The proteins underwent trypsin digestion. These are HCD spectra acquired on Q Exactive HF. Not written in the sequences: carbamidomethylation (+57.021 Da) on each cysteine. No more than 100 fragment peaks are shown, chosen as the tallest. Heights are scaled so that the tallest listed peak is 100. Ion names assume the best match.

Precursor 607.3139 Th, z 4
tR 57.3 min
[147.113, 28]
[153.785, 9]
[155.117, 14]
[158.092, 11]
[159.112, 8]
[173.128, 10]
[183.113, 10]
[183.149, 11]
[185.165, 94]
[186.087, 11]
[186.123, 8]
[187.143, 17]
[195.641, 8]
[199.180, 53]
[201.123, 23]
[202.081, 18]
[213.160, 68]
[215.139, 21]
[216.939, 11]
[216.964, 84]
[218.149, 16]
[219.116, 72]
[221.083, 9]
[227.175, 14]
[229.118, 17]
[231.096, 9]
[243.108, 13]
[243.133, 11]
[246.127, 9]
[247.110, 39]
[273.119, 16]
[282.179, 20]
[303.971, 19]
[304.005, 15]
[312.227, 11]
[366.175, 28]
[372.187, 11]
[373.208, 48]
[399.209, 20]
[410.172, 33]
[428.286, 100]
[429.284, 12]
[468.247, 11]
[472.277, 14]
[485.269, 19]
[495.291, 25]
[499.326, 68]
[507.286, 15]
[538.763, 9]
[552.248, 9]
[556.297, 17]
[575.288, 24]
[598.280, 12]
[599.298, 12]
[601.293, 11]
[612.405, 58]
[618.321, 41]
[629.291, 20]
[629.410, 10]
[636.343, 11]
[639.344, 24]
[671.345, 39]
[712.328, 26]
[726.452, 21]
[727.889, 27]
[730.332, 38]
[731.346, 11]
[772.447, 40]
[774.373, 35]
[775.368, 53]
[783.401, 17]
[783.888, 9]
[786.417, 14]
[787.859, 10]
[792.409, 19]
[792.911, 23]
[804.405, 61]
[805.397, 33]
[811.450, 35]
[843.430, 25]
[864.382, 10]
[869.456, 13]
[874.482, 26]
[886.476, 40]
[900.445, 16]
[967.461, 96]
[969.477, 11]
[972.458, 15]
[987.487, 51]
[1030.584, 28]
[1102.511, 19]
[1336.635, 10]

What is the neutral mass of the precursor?
M = (m/z − 1.00728) × 4 = 2425.226 Da.

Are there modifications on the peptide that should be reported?
No, there is none to report.

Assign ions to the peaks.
[(147.113, "y1"), (373.208, "y3"), (472.277, "y4"), (811.450, "y7"), (556.297, "y10^2"), (671.345, "y12^2"), (727.889, "y13^2"), (792.409, "y14^2"), (575.288, "y21^4"), (372.187, "b3"), (629.291, "b6"), (730.332, "b7"), (843.430, "b8"), (972.458, "b9"), (783.401, "y14-H2O^2"), (783.888, "y14-NH3^2"), (712.328, "b7-H2O"), (969.477, "b18-NH3^2"), (601.293, "a6"), (792.911, "y14^2 M+1")]

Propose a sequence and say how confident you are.
KQDAGETIELTEDGKPLEVPEK
Match probability: 99%